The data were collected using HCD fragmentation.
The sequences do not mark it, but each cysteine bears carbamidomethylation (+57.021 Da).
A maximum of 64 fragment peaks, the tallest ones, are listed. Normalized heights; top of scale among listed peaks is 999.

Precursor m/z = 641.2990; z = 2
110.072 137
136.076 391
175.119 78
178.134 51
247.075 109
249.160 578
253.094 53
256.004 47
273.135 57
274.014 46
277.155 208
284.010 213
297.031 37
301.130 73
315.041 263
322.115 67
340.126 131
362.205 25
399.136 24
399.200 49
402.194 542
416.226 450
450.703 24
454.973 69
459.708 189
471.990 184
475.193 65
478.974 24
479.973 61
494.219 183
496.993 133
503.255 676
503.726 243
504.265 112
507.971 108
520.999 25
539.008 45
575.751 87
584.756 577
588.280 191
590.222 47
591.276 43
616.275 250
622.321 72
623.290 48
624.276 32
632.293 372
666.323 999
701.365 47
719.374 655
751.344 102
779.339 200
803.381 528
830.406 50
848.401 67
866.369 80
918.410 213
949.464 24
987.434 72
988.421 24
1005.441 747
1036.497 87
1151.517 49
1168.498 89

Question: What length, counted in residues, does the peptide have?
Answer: Residues: 11.

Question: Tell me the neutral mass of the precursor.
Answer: Subtract 1.00728 from the m/z and multiply the result by 2: 1280.583 Da.

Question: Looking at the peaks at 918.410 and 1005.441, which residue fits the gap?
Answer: The residue matching the gap of 87.031 is serine (S), residue mass 87.032.

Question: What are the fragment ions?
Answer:
y1 +R: 175.119
y4 +PSG: 416.226
y5 +S: 503.255
y6 +Y: 666.323
y7 +H: 803.381
y7^2: 402.194
y8 +D: 918.410
y8^2: 459.708
y9 +S: 1005.441
y10 +Y: 1168.498
y10^2: 584.756
b2 +LY: 277.155
b5 +SDH: 616.275
b6 +Y: 779.339
b7 +S: 866.369
y4-NH3: 399.200
y8-H2O^2: 450.703
y9-H2O: 987.434
y9-NH3: 988.421
y9-H2O^2: 494.219
y10-H2O^2: 575.751
a2: 249.160
a5: 588.280
a6: 751.344
precursor-H2O^2: 632.293
DH internal: 253.094
HY-CO internal: 273.135
HY internal: 301.130
SDH-H2O internal: 322.115
SDH internal: 340.126
H immonium: 110.072
Y immonium: 136.076

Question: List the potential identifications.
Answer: LYSDHYSPSGR - confident, 99%

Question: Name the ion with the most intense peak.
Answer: The ion y6 gives the peak at m/z 666.323; it corresponds to the last 6 residues (YSPSGR), charge 1+.

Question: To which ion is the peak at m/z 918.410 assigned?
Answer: The ion y8 gives the peak at m/z 918.410; it corresponds to the last 8 residues (DHYSPSGR), charge 1+.

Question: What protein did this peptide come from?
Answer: Transmembrane protease serine 12 (TMPRSS12, Q86WS5), residues 18 to 28.